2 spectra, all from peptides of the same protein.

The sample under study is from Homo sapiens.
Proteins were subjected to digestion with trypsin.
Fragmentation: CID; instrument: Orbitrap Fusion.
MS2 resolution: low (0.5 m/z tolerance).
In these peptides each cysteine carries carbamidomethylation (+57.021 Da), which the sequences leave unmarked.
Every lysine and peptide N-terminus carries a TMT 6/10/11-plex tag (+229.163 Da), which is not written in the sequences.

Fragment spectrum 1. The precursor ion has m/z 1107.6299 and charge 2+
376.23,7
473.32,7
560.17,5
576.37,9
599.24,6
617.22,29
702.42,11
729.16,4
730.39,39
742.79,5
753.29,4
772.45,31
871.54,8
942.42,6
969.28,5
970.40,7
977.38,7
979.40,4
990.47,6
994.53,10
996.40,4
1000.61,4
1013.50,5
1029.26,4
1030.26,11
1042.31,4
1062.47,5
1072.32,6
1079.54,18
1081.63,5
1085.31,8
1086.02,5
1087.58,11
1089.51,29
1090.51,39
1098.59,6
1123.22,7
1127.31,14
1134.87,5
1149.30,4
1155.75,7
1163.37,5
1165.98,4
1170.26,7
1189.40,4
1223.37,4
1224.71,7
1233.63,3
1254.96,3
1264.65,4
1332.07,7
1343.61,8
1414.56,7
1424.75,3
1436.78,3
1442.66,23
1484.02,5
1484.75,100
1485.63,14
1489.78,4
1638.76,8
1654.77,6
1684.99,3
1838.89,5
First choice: TAASGIPYHSEVPVSLK, 0.99
Fragment assignments:
376.23,7 y1
473.32,7 b3
560.17,5 b4
576.37,9 y3
599.24,6 b5-18
617.22,29 b5
702.42,11 a6
729.16,4 unassigned
730.39,39 b6
742.79,5 y11^2
753.29,4 unassigned
772.45,31 y5
871.54,8 y6
942.42,6 y16^2
969.28,5 unassigned
970.40,7 unassigned
977.38,7 unassigned
979.40,4 unassigned
990.47,6 b8
994.53,10 unassigned
996.40,4 unassigned
1000.61,4 y7
1013.50,5 unassigned
1029.26,4 unassigned
1030.26,11 unassigned
1042.31,4 unassigned
1062.47,5 unassigned
1072.32,6 unassigned
1079.54,18 unassigned
1081.63,5 unassigned
1085.31,8 unassigned
1086.02,5 unassigned
1087.58,11 y8
1089.51,29 unassigned
1090.51,39 unassigned
1098.59,6 precursor-18^2
1123.22,7 unassigned
1127.31,14 unassigned
1134.87,5 unassigned
1149.30,4 unassigned
1155.75,7 unassigned
1163.37,5 unassigned
1165.98,4 unassigned
1170.26,7 unassigned
1189.40,4 unassigned
1223.37,4 unassigned
1224.71,7 y9
1233.63,3 unassigned
1254.96,3 unassigned
1264.65,4 unassigned
1332.07,7 unassigned
1343.61,8 b11
1414.56,7 unassigned
1424.75,3 b12-18
1436.78,3 unassigned
1442.66,23 b12
1484.02,5 unassigned
1484.75,100 y11
1485.63,14 y11 iso1
1489.78,4 unassigned
1638.76,8 b14
1654.77,6 y13
1684.99,3 unassigned
1838.89,5 b16

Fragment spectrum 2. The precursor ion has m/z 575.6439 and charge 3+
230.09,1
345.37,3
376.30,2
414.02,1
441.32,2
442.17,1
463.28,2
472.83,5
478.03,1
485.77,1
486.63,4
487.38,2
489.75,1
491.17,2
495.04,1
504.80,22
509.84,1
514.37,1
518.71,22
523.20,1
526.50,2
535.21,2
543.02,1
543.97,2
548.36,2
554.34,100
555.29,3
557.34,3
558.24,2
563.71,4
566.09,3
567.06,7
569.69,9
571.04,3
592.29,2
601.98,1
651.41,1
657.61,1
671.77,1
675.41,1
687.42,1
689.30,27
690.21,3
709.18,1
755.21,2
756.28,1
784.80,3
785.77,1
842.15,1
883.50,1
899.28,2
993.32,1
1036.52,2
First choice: QLM(+15.99)HSGHPSEK, 0.99
Fragment assignments:
230.09,1 unassigned
345.37,3 y4^2
376.30,2 y1
414.02,1 unassigned
441.32,2 unassigned
442.17,1 unassigned
463.28,2 unassigned
472.83,5 unassigned
478.03,1 unassigned
485.77,1 unassigned
486.63,4 unassigned
487.38,2 unassigned
489.75,1 unassigned
491.17,2 unassigned
495.04,1 unassigned
504.80,22 unassigned
509.84,1 unassigned
514.37,1 unassigned
518.71,22 b7^2
523.20,1 unassigned
526.50,2 unassigned
535.21,2 unassigned
543.02,1 unassigned
543.97,2 unassigned
548.36,2 unassigned
554.34,100 y8^2
555.29,3 unassigned
557.34,3 unassigned
558.24,2 unassigned
563.71,4 unassigned
566.09,3 unassigned
567.06,7 b8^2
569.69,9 precursor-18^3
571.04,3 unassigned
592.29,2 unassigned
601.98,1 unassigned
651.41,1 unassigned
657.61,1 unassigned
671.77,1 unassigned
675.41,1 unassigned
687.42,1 unassigned
689.30,27 y4
690.21,3 y4 iso1
709.18,1 unassigned
755.21,2 b4
756.28,1 b4 iso1
784.80,3 unassigned
785.77,1 unassigned
842.15,1 unassigned
883.50,1 unassigned
899.28,2 unassigned
993.32,1 unassigned
1036.52,2 unassigned

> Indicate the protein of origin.
Spectrin beta chain, non-erythrocytic 1 (SPTBN1, Q01082).